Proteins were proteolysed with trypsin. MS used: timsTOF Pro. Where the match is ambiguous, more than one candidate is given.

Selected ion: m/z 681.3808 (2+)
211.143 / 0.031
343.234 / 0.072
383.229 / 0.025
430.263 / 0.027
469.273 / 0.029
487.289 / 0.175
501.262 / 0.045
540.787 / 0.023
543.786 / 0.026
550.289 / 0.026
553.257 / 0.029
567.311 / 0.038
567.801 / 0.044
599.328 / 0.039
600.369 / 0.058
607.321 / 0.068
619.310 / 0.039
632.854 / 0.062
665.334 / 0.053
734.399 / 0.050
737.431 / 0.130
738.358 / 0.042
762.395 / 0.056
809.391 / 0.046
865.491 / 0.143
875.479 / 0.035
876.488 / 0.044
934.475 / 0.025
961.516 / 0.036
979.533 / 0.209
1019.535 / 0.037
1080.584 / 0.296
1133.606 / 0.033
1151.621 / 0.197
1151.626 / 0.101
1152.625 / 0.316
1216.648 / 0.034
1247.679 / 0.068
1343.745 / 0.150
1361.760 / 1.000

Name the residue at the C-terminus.
Lysine (K).

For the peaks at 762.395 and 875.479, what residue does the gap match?
The difference is 113.084, which corresponds to leucine or isoleucine (L/I), residue mass 113.084.

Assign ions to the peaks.
y_3 at 343.234; y_4 at 430.263; y_5 at 487.289; y_6 at 600.369; y_7 at 737.431; y_9 at 865.491; y_10 at 979.533; y_11 at 1080.584; y_11++ at 540.787; y_12 at 1151.621; y_13++ at 632.854; b_2 at 211.143; b_4 at 383.229; b_8 at 762.395; b_9 at 875.479; b_11 at 1019.535; y_5-H2O at 469.273; y_10-H2O at 961.516; y_12-H2O at 1133.606; y_12-H2O++ at 567.311; y_12-NH3++ at 567.801; y_13-NH3 at 1247.679; b_7-H2O at 607.321; b_11-H2O++ at 501.262; b_12-NH3++ at 550.289; b_13-H2O++ at 599.328; a_8 at 734.399; precursor at 1361.760

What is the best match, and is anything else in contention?
PIATNGAHIGSPVK, confident

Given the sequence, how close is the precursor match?
We calculate m/z 681.3804, so the error is +0.5 ppm.

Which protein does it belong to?
Class II aldolase/adducin N-terminal domain-containing protein (XAT740_LOCUS15278, A0A814JWK6, Adineta ricciae), residues 2 to 15; the same sequence is also encoded elsewhere (other genes: 2).